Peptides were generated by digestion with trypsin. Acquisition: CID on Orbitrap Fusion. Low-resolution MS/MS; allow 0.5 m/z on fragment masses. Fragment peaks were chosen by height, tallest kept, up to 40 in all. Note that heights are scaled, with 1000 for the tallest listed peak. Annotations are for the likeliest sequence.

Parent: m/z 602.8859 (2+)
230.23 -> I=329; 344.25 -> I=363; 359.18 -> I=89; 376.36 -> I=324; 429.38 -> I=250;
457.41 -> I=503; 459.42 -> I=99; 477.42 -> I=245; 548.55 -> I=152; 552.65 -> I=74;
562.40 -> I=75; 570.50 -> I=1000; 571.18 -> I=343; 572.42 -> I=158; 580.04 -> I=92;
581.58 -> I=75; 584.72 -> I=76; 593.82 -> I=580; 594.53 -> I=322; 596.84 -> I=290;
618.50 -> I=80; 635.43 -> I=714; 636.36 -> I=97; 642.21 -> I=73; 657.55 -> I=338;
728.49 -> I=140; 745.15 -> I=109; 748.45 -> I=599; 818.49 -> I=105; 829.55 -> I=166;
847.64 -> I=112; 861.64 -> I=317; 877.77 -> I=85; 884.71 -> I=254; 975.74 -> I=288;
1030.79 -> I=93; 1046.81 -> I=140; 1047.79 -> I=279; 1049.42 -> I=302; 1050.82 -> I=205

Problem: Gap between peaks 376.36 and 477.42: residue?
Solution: It works out to 101.06, which fits threonine (T) (residue mass 101.05).

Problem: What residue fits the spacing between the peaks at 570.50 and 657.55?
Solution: With a residue mass of 87.03, serine (S) matches the gap of 87.05.

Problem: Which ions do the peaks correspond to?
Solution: [(344.25, "b1"), (376.36, "y1"), (429.38, "a2"), (457.41, "b2"), (459.42, "y2-H2O"), (477.42, "y2"), (548.55, "y3"), (570.50, "b3"), (593.82, "parent-H2O(2+)"), (618.50, "y4-NH3"), (635.43, "y4"), (636.36, "y4 M+1"), (657.55, "b4"), (728.49, "b5"), (748.45, "y5"), (829.55, "b6"), (861.64, "y6")]

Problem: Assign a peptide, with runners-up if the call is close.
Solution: (tmt)-NLISATK(tmt), firm, 99%